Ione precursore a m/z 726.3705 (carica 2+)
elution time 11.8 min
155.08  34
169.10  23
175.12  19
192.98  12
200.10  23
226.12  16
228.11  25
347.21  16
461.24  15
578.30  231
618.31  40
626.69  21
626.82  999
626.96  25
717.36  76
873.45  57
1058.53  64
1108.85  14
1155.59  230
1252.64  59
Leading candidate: GAAPPGQK[Formyl]GQANATR, probability 0.90
Modified residues: formylation on K8
Theoretical neutral mass: 1450.7277 Da
Error: -0.9 ppm
Bonds covered: 8 of 14
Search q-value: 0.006
Neutral mass: 1450.726 Da
Order taken from the database: G1-A3, G6-Q7, G9-A11, A13-T14
Identified fragments:
155.08  34 "internal-PG"
169.10  23 "internal-AP"
175.12  19 "y1+"
192.98  12 "n/a"
200.10  23 "b3+"
226.12  16 "n/a"
228.11  25 "n/a"
347.21  16 "y3+"
461.24  15 "y4+"
578.30  231 "y11++"
618.31  40 "y12-NH3++"
626.69  21 "n/a"
626.82  999 "y12++"
626.96  25 "n/a"
717.36  76 "y7+"
873.45  57 "y8+"
1058.53  64 "y10+"
1108.85  14 "n/a"
1155.59  230 "y11+"
1252.64  59 "y12+"

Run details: The sample comes from Homo sapiens. Sample details: treatment: SAPK4 (MAPK13) kinase. Proteins were digested with trypsin. Acquisition: HCD on Orbitrap Exploris 480.